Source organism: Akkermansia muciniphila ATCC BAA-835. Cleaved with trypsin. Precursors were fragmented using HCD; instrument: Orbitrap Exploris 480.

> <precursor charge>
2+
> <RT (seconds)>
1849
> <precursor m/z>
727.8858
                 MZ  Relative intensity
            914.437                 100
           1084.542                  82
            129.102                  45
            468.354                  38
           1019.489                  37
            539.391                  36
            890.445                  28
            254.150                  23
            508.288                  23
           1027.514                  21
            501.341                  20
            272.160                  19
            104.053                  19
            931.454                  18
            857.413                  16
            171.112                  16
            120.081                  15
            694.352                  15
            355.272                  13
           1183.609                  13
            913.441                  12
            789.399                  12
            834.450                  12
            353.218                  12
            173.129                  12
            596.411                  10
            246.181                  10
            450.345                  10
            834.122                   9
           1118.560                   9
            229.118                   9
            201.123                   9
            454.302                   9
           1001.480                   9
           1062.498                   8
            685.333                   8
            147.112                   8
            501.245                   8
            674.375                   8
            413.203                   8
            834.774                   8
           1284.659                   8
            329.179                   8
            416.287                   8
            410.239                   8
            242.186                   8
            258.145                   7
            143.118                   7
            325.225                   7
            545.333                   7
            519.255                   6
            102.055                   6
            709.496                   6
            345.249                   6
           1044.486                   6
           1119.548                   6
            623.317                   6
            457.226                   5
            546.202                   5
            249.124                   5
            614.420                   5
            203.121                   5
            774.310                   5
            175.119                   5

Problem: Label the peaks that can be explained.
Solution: 175.119 = y1; 508.288 = y4; 623.317 = y5; 694.352 = y6; 857.413 = y7; 914.437 = y8; 1027.514 = y9; 1084.542 = y10; 1183.609 = y11; 1284.659 = y12; 171.112 = b2; 272.160 = b3; 254.150 = b3-H2O; 353.218 = b4-H2O; 410.239 = b5-H2O; 143.118 = a2; 258.145 = TVG internal; 329.179 = ATVG internal

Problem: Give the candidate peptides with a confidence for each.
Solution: VATVGIGYADGYLR (secure, 99%)
Probably co-isolated: EFKNPSLDMVETDEEAVVK [z=3] - 147.112 = y1; 246.181 = y2; 345.249 = y3; 416.287 = y4; 519.255 = b4; 545.333 = y5; 674.375 = y6; 789.399 = y7; 890.445 = y8; 931.454 = b8; 1019.489 = y9; 1062.498 = b9; 1118.560 = y10